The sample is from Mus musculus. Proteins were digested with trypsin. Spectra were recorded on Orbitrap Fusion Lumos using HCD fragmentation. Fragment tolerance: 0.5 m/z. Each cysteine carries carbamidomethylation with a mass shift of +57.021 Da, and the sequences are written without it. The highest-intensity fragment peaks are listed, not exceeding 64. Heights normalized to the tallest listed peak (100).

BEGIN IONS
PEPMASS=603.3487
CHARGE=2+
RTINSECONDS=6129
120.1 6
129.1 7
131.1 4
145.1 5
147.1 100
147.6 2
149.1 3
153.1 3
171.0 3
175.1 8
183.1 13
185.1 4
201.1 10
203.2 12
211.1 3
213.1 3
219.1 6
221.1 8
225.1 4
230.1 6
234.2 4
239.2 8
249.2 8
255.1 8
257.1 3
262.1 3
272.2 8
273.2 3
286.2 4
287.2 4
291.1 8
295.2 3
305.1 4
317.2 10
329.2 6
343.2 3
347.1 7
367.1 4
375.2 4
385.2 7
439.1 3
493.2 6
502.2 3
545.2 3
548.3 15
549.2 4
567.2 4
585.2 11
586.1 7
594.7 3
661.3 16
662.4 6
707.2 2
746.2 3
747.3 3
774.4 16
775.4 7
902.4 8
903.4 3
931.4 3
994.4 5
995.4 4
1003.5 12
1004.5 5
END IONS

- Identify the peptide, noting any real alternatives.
  1. TTTQLLYLPR, 0.99

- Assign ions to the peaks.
  y1 or a2 175.1; b2-H2O 185.1; b2 203.2; y2-NH3 255.1; y2 272.2; b3-H2O 286.2; y3 385.2; b5 545.2; y4 548.3; y4 13C 549.2; y5 661.3; y5 13C 662.4; y6 774.4; y6 13C 775.4; y7 902.4; y7 13C 903.4; y8 1003.5; y8 13C 1004.5